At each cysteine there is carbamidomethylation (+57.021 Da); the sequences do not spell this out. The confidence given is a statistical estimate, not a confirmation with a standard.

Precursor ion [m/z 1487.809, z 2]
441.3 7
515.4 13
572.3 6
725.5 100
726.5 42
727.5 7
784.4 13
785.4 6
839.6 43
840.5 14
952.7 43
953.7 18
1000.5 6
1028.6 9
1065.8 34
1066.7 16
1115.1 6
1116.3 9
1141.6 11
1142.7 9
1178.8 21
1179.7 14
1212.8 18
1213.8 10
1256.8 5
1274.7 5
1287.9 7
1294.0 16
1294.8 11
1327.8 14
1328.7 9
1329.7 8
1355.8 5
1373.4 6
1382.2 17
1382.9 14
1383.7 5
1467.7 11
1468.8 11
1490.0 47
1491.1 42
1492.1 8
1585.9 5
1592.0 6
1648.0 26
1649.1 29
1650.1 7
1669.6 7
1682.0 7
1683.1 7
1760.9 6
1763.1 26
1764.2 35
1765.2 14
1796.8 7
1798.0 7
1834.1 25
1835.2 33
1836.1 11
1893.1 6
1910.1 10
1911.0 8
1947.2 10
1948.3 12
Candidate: VLPVEDMPFLADGTPVDIILNPLGVPSR
Confidence in the match: very high
Elemental formula: C136H220N32O40S; Monoisotopic mass: 2973.5885 Da; Explained intensity: 85%; Bond coverage: 14 of 27; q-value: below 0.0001; Source protein: DNA-directed RNA polymerase subunit beta (rpoB, U1GE03); Protein positions: 885-912; Species: Cutibacterium granulosum
Marked peaks: [(441.3, "y4-NH3"), (515.4, "y5"), (725.5, "y7"), (726.5, "y7 isotope"), (784.4, "b7"), (785.4, "b7 isotope"), (839.6, "y8"), (840.5, "y8 isotope"), (952.7, "y9"), (953.7, "y9 isotope"), (1000.5, "a9"), (1028.6, "b9"), (1065.8, "y10"), (1066.7, "y10 isotope"), (1141.6, "b10"), (1142.7, "b10 isotope"), (1178.8, "y11"), (1179.7, "y11 isotope"), (1212.8, "b11"), (1213.8, "b11 isotope"), (1274.7, "y24-H2O++"), (1294.0, "y12"), (1294.8, "y12 isotope"), (1327.8, "b12"), (1328.7, "b12 isotope"), (1382.2, "y26++"), (1467.7, "b14-H2O"), (1490.0, "y14"), (1491.1, "y14 isotope"), (1648.0, "y16"), (1649.1, "y16 isotope"), (1682.0, "b16"), (1683.1, "b16 isotope"), (1763.1, "y17"), (1764.2, "y17 isotope"), (1796.8, "b17"), (1798.0, "b17 isotope"), (1834.1, "y18"), (1835.2, "y18 isotope"), (1893.1, "b18-NH3"), (1910.1, "b18"), (1911.0, "b18 isotope"), (1947.2, "y19"), (1948.3, "y19 isotope")]

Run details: Sample source (organism): Cutibacterium granulosum DSM 20700. Proteins were digested with trypsin. Spectra were acquired by CID fragmentation; the instrument was Orbitrap Fusion Lumos. Fragments were measured at unit resolution, so match them within 0.5 m/z.